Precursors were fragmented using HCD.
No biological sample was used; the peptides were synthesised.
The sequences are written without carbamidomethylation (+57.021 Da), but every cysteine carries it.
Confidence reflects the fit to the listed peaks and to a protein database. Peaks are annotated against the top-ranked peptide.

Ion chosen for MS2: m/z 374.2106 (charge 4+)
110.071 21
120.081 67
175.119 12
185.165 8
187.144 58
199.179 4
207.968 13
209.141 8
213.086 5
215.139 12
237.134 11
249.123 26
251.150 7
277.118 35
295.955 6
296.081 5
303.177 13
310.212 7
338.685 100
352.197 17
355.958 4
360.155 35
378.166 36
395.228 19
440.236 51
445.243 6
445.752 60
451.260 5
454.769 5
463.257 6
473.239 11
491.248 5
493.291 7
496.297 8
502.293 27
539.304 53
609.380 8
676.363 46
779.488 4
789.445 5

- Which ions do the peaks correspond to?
  y1 = 175.119, y2 = 303.177, y3 = 440.236, y4 = 539.304, y5 = 676.363, y5^2+ = 338.685, y6 = 789.445, y6^2+ = 395.228, y7^2+ = 445.752, y8^2+ = 502.293, b2 = 277.118, b3 = 378.166, b4 = 491.248, y8-18^2+ = 493.291, b3-18 = 360.155, b4-18 = 473.239, a2 = 249.123, a4 = 463.257, internal TL-28 = 187.144, internal HV-28 = 209.141, internal TL = 215.139, internal HV = 237.134, internal IH = 251.150, internal TIH = 352.197, imm. H = 110.071, imm. F = 120.081

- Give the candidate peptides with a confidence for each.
  FETLITIHVHQR (prob. 99%)